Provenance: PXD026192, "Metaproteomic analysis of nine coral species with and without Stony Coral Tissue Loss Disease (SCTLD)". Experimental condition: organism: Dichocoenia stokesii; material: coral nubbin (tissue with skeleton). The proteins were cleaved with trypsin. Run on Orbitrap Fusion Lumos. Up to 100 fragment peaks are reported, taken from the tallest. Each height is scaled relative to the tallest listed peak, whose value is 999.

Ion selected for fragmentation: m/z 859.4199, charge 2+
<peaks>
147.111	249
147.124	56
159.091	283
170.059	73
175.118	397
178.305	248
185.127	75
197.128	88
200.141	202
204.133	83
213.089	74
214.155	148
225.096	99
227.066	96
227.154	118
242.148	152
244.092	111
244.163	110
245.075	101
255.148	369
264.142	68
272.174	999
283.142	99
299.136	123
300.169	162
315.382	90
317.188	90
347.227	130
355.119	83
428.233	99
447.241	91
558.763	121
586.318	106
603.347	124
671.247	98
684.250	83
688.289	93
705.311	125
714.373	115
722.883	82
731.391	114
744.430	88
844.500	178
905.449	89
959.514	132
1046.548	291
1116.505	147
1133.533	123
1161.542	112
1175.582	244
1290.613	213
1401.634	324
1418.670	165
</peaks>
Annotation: 147.111 -> y1 | 347.227 -> y3 | 603.347 -> y5 | 731.391 -> y6 | 844.500 -> y7 | 959.514 -> y8 | 1046.548 -> y9 | 1175.582 -> y10 | 1290.613 -> y11 | 1418.670 -> y12 | 300.169 -> b2 | 428.233 -> b3 | 586.318 -> y5-NH3 | 714.373 -> y6-NH3 | 1401.634 -> y12-NH3 | 272.174 -> a2 | 214.155 -> int. IQ-CO | 227.066 -> int. DE-H2O | 242.148 -> int. IQ | 244.092 -> int. QD | 245.075 -> int. DE | 159.091 -> immonium W
Potential peptides: {"WIQDESDLQQQSLK": "firm, 99%"}
Mods: none
Elemental formula: C74H116N20O27
Cleavages seen: 10 of 13
Neutral mass: 1716.825 Da